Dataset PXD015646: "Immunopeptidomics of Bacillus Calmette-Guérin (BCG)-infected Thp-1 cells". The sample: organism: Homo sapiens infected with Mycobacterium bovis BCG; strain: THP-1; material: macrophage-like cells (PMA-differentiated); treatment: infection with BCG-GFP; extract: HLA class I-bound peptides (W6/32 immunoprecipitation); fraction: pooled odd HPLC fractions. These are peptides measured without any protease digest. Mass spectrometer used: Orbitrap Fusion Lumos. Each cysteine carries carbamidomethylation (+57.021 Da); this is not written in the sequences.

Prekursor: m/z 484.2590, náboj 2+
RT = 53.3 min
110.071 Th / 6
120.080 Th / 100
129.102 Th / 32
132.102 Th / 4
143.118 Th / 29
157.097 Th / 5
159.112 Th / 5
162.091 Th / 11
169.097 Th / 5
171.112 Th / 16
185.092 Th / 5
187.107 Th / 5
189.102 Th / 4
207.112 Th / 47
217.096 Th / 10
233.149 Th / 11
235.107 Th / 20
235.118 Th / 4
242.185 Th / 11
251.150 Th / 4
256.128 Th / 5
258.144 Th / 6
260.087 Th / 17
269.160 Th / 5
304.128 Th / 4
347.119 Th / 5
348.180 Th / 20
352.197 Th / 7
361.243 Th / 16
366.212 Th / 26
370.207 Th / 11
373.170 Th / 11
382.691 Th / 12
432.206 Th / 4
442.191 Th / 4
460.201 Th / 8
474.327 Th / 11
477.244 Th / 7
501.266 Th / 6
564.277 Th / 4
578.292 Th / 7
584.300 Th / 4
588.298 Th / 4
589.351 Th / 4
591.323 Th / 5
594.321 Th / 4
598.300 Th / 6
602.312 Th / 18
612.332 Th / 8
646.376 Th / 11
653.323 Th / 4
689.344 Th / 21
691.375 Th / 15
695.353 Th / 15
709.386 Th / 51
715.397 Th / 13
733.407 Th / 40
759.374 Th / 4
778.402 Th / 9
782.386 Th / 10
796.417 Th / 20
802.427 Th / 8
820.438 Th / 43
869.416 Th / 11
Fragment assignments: 132.102 = y(1), 233.149 = y(2), 361.243 = y(3), 474.327 = y(4), 589.351 = y(5), 646.376 = y(6), 733.407 = y(7), 820.438 = y(8), 235.107 = b(2), 715.397 = y(7)-H2O, 802.427 = y(8)-H2O, 217.096 = b(2)-H2O, 304.128 = b(3)-H2O, 207.112 = a(2), 242.185 = int. LK, 260.087 = int. SGD, 347.119 = int. SSGD, 373.170 = int. SGDL, 120.080 = F immonium
Putative peptide: FSSGDLKTL
Chance of being right: 0.99
PTMs: none
Elemental formula: C43H70N10O15
Calculated mass: 966.5022 Da
Precursor mass error: +1.3 ppm
Matched intensity: 45%
Backbone bonds with an ion: 8 of 8
Order not shown by the fragments: none